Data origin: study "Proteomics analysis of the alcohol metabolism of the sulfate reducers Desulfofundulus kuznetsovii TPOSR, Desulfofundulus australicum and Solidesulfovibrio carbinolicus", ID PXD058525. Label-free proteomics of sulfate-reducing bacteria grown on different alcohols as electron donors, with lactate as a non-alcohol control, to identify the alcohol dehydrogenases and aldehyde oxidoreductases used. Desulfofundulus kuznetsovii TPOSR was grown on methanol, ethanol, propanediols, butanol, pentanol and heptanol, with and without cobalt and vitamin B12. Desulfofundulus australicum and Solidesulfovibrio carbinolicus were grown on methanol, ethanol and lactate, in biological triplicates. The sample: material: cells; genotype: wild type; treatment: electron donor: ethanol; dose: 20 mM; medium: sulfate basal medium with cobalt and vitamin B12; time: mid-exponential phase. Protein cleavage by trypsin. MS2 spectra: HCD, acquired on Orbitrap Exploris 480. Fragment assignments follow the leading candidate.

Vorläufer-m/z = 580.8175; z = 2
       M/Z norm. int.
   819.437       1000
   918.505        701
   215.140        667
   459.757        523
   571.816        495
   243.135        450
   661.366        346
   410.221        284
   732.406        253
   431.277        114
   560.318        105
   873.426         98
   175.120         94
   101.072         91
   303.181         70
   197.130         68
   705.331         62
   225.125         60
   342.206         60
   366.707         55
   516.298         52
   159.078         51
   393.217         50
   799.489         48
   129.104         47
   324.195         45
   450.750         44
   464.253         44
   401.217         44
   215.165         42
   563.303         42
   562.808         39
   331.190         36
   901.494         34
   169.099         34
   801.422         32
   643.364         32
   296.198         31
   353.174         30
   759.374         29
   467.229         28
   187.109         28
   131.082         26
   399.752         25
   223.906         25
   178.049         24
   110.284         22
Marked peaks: 175.120 y(1); 303.181 y(3); 431.277 y(4); 560.318 y(5); 661.366 y(6); 331.190 y(6)^2; 732.406 y(7); 366.707 y(7)^2; 819.437 y(8); 410.221 y(8)^2; 918.505 y(9); 459.757 y(9)^2; 516.298 y(10)^2; 243.135 b(2); 342.206 b(3); 801.422 y(8)-18; 401.217 y(8)-18^2; 450.750 y(9)-18^2; 225.125 b(2)-18; 324.195 b(3)-18; 215.140 a(2); 571.816 prec-18^2; 131.082 int SA-28; 159.078 int SA; 169.099 int VS-18; 187.109 int VS
Putative peptide: EIVSATEKGAR (fairly confident)
Modifications: none
Molecular formula: C48H85N15O18
Matched intensity: 86%
Bond coverage: 9 of 10